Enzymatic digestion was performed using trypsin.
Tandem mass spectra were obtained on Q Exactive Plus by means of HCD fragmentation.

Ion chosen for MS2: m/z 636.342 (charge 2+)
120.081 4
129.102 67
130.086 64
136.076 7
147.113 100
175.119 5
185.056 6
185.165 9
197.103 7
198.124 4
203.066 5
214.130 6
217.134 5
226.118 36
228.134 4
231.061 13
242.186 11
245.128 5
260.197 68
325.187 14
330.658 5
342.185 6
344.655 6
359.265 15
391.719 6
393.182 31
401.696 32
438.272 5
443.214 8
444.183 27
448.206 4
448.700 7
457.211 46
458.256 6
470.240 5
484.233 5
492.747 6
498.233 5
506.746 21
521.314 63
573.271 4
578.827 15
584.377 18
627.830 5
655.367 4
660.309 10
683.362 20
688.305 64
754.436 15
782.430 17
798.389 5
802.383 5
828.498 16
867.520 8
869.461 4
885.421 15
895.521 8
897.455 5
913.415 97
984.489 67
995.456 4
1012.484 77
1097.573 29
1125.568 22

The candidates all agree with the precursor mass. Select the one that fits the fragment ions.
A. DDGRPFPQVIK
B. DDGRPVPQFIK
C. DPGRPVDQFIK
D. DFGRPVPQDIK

Answer: A

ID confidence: very strong, 99%
What each peak is: {"immonium F": 120.081, "y1-H2O": 129.102, "y1-NH3": 130.086, "y1": 147.113, "int(PQ-CO)": 198.124, "a2": 203.066, "int(GR)": 214.130, "int(PF-CO)": 217.134, "int(PQ)": 226.118, "int(QV)": 228.134, "b2": 231.061, "y2-H2O": 242.186, "int(PF)": 245.128, "y2": 260.197, "int(PQV)": 325.187, "b6++": 344.655, "y3": 359.265, "b7++": 393.182, "int(PQVI)": 438.272, "b4": 444.183, "b8-H2O++": 448.206, "b8-NH3++": 448.700, "b8++": 457.211, "int(PFPQ)": 470.240, "b9-NH3++": 498.233, "b9++": 506.746, "y9++": 521.314, "y10++": 578.827, "y5": 584.377, "precursor-NH3++": 627.830, "a6": 660.309, "b6": 688.305, "y7": 828.498, "a8": 885.421, "b8": 913.415, "a9": 984.489, "b9-NH3": 995.456, "b9": 1012.484, "a10": 1097.573, "b10": 1125.568}